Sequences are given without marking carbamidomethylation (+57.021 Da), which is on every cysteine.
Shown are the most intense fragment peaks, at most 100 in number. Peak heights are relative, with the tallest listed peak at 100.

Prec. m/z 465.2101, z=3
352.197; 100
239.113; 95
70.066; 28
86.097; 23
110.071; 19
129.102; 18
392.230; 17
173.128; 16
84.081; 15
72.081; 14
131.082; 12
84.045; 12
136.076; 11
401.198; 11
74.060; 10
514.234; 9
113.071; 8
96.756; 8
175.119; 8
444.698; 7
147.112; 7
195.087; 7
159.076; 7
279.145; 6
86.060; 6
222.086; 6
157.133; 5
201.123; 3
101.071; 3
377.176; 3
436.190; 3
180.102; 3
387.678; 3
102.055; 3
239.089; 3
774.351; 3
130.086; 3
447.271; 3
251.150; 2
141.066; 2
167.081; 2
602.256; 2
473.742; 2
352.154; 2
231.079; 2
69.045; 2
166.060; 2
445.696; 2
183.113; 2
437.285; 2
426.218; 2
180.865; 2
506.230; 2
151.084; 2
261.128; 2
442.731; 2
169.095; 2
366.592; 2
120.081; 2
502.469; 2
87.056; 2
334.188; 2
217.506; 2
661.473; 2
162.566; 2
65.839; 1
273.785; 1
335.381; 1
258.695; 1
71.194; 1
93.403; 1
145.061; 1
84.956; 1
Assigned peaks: 175.119 is y1 +R, 377.176 is y3 +SD, 514.234 is y4 +H, 774.351 is y6 +PY, 387.678 is y6(2+), 444.698 is y7(2+) +N, 159.076 is b2 +GT, 506.230 is b5 +M(+15.99)TV, 436.190 is y7-NH3(2+), 141.066 is b2-H2O, 602.256 is b6-H2O, 131.082 is a2, 70.066 is imm(P), 72.081 is imm(V), 74.060 is imm(T), 87.056 is imm(N), 110.071 is imm(H), 136.076 is imm(Y)
Top candidate: GTM(+15.99)TVNPYHSDR (99%)
Mods: oxidation on M3; Molecular formula: C57H88N18O21S; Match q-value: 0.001; Protein: 26S proteasome non-ATPase regulatory subunit 2 (TRIADDRAFT_36957, B3RL38); Observed mass: 1392.608 Da

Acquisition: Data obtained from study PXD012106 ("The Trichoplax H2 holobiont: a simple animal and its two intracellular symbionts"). This one is from Trichoplax sp. H2. Recorded for this sample: material: whole animals. The sample was digested using trypsin. Mass spectrometer: Q Exactive. Fragmentation method: HCD.